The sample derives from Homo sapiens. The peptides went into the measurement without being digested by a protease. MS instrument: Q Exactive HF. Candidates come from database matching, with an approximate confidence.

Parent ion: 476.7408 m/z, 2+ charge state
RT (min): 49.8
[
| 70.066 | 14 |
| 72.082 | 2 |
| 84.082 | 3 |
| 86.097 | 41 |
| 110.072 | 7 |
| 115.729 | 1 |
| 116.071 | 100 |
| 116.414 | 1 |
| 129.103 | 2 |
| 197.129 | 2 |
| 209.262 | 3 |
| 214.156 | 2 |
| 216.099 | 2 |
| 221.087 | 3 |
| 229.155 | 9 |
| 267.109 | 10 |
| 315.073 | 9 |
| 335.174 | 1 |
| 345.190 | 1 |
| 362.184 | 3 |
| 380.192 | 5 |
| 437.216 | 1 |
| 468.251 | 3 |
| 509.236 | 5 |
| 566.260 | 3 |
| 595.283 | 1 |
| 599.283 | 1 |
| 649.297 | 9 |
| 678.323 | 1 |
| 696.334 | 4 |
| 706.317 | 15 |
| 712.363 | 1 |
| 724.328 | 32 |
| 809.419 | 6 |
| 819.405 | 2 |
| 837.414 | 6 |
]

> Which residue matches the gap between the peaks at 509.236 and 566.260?
The step is 57.024; glycine (G) has residue mass 57.021 and matches it.

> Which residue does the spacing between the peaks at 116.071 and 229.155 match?
The match is leucine or isoleucine (L/I): gap 113.084, residue mass 113.084.

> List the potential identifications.
  HEIEGTGLP (confidence 99%)

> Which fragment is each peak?
70.066  P immonium
86.097  L/I immonium
110.072  H immonium
116.071  y(1)
216.099  internal GTG
229.155  y(2)
267.109  b(2)
362.184  b(3)-H2O
380.192  b(3)
509.236  b(4)
566.260  b(5)
649.297  b(6)-H2O
696.334  a(7)
706.317  b(7)-H2O
724.328  b(7)
809.419  a(8)
819.405  b(8)-H2O
837.414  b(8)

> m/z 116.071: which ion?
At m/z 116.071 the ion is y(1), which denotes the last residue (P), charge 1+.

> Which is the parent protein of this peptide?
Protein Niban 2 (NIBAN2, Q96TA1), residues 46 to 54.

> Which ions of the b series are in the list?
b2, b3, b4, b5, b7 and b8.

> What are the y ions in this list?
y1 and y2.